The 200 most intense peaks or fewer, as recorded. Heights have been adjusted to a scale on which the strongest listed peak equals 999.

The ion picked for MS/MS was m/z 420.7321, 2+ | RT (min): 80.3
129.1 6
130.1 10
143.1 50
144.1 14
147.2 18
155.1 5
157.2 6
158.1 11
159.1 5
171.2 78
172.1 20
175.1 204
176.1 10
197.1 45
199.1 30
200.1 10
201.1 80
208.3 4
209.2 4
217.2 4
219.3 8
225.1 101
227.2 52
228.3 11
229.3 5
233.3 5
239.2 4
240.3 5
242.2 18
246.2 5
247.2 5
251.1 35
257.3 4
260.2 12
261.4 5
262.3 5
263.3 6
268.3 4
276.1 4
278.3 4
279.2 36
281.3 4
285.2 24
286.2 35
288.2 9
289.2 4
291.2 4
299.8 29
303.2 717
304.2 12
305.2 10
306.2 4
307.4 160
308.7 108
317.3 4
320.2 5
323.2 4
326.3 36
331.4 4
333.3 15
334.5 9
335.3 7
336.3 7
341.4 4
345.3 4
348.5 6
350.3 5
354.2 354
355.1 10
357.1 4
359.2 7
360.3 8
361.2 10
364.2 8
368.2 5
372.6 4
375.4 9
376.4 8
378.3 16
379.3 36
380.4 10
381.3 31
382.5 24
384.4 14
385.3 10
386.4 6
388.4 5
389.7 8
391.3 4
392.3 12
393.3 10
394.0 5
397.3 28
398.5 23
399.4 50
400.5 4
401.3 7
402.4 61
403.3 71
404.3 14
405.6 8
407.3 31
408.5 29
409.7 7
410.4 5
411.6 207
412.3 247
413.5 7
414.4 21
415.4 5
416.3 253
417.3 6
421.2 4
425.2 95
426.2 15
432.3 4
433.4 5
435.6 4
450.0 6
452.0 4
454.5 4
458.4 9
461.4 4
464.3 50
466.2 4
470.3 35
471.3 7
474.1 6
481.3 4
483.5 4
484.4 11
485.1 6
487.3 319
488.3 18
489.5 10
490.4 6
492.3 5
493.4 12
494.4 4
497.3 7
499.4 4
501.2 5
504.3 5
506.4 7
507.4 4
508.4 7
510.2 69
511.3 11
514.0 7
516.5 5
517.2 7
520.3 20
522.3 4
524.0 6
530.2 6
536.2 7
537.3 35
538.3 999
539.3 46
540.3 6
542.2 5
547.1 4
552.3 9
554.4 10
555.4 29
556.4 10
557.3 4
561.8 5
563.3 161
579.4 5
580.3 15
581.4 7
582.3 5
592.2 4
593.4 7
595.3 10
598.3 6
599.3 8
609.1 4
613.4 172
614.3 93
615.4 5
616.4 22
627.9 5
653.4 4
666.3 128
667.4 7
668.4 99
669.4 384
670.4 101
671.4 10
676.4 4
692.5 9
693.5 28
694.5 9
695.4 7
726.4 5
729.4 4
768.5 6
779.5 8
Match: [Gln->pyro-Glu]-QLEALQR
Probability: 95%
Other possibilities: none close
Modifications: cyclisation to pyroglutamate on the N-terminus | Molecular formula: C36H61N11O12 | Calculated mass: 839.4501 Da | Matched intensity: 53% | Backbone bonds with an ion: 5 of 6 | Measured neutral mass: 839.450 Da
Interpreted peaks:
mz,ion
175.1,y1+
197.1,a2+
225.1,b2+
285.2,y2-H2O+
286.2,y2-NH3+
303.2,y2+
326.3,a3+
354.2,b3+
355.1,b3+ isotope
407.3,b4-H2O+
411.6,prec-H2O++
416.3,y3+
417.3,y3+ isotope
425.2,b4+
426.2,b4+ isotope
470.3,y4-NH3+
471.3,y4-NH3+ isotope
487.3,y4+
488.3,y4+ isotope
510.2,a5+
520.3,b5-H2O+
538.3,b5+
539.3,b5+ isotope
616.4,y5+
666.3,b6+
667.4,b6+ isotope

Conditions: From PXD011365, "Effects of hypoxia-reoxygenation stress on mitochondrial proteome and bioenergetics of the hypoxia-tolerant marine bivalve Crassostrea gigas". Source organism: Magallana gigas. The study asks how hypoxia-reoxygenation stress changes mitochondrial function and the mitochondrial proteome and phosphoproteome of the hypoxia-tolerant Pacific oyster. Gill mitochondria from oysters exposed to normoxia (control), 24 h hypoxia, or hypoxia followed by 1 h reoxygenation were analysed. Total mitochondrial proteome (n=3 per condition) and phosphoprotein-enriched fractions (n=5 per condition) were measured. Experimental condition: material: gill mitochondria; extract: phosphoprotein-enriched mitochondrial proteins. Proteins were digested with trypsin. For these spectra the fragmentation method was CID. MS2 resolution: low (0.5 m/z tolerance).